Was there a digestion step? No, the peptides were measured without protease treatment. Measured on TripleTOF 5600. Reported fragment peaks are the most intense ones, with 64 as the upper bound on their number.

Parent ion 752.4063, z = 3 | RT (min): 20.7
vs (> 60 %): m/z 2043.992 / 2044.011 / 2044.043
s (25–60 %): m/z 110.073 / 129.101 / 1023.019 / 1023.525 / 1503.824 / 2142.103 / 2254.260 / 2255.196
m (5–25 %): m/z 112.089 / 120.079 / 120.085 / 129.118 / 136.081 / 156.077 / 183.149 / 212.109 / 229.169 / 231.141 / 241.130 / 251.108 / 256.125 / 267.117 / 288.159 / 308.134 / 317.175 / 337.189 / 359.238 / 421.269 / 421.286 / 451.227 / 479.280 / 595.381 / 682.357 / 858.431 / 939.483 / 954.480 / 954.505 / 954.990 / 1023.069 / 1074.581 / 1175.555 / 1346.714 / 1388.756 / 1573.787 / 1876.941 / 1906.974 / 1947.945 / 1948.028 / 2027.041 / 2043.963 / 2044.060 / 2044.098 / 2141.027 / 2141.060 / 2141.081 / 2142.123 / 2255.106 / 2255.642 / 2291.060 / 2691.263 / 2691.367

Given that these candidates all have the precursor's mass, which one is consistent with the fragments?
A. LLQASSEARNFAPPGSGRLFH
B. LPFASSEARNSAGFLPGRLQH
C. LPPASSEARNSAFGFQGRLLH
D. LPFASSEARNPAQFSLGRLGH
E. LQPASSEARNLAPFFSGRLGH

Answer: C
The b and y ion matches total 2 for A, 3 for B, 11 for C, 3 for D and 2 for E.

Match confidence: firm, 99%
What each peak is: y1 at 156.077 | y5 at 595.381 | y9 at 1074.581 | y12 at 1346.714 | y14 at 1573.787 | y17 at 1876.941 | y18 at 1947.945 | y19++ at 1023.019 | y20 at 2142.103 | b7 at 682.357 | b10 at 1023.525 | y19-H2O at 2027.041 | a2 at 183.149 | precursor at 2255.196 | int(PAS) at 256.125 | Imm-H at 110.073 | Imm-R-NH3 at 112.089 | Imm-F at 120.079